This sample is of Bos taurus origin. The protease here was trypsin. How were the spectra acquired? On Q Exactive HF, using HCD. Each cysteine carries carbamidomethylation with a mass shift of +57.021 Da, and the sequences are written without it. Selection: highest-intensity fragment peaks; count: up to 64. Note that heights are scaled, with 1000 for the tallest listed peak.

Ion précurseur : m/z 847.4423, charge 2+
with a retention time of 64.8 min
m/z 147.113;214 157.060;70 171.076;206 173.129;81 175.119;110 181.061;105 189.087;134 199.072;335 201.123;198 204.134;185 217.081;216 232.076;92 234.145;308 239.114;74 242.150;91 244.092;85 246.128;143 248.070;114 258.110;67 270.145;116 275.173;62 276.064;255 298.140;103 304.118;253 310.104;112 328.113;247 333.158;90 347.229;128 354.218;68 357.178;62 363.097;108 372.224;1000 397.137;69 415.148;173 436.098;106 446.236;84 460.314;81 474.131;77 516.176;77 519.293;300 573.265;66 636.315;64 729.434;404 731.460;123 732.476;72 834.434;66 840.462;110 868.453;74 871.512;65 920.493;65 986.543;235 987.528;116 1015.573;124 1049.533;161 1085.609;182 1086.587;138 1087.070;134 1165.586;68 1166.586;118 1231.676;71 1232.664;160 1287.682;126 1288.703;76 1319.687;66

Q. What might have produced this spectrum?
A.
* ISSSSFVEQPIFPAGK, confident

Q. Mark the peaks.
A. [(147.113, "y_1"), (204.134, "y_2"), (275.173, "y_3"), (372.224, "y_4"), (519.293, "y_5"), (729.434, "y_7"), (986.543, "y_9"), (1085.609, "y_10"), (1232.664, "y_11"), (1319.687, "y_12"), (201.123, "b_2"), (840.462, "y_8-NH3"), (270.145, "b_3-H2O"), (357.178, "b_4-H2O"), (173.129, "a_2")]

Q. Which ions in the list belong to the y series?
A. y1, y2, y3, y4, y5, y7, y9, y10, y11 and y12.

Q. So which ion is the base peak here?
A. mz=372.224; ion=y_4; description=the last 4 residues (PAGK), charge 1+

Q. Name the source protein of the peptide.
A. Protein O-mannosyl-transferase TMTC3 (TMTC3, E1BG63), residues 821 to 836.

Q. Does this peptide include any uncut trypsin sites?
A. Missed sites: 0.